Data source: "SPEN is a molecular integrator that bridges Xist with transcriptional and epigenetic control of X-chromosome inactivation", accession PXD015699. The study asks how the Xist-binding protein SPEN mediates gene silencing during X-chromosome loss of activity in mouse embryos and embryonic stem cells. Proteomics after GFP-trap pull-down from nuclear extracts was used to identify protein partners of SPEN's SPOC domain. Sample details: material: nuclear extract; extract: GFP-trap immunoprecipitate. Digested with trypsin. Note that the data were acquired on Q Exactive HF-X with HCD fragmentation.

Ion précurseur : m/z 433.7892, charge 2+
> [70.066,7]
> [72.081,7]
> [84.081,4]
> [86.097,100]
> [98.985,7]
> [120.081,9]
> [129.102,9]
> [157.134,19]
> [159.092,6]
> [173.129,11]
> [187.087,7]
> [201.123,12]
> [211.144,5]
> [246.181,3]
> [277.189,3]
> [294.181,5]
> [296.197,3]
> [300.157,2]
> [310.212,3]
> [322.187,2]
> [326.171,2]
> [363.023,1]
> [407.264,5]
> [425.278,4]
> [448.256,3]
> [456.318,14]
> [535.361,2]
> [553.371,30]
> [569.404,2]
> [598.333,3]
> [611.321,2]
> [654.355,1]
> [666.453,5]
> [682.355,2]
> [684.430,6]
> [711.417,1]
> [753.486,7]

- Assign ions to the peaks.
  456.32 [y4] | 553.37 [y5] | 277.19 [y5^2+] | 666.45 [y6] | 753.49 [y7] | 201.12 [b2] | 129.10 [y1-18] | 296.20 [b3-18] | 173.13 [a2] | 425.28 [precursor-17^2+] | 211.14 [internal-LP] | 294.18 [internal-PPV] | 310.21 [internal-PVL] | 407.26 [internal-LPPV] | 70.07 [Imm-P] | 72.08 [Imm-V] | 84.08 [Imm-K-17] | 86.10 [Imm-L/I]

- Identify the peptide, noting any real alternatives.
  * ISLPPVLK, 99%

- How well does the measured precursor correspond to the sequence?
  We calculate m/z 433.7891, so the error is +0.2 ppm.

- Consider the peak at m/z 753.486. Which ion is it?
  m/z 753.486: y7, the last 7 residues (SLPPVLK), charge 1+.

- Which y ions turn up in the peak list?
  y4, y5, y6 and y7.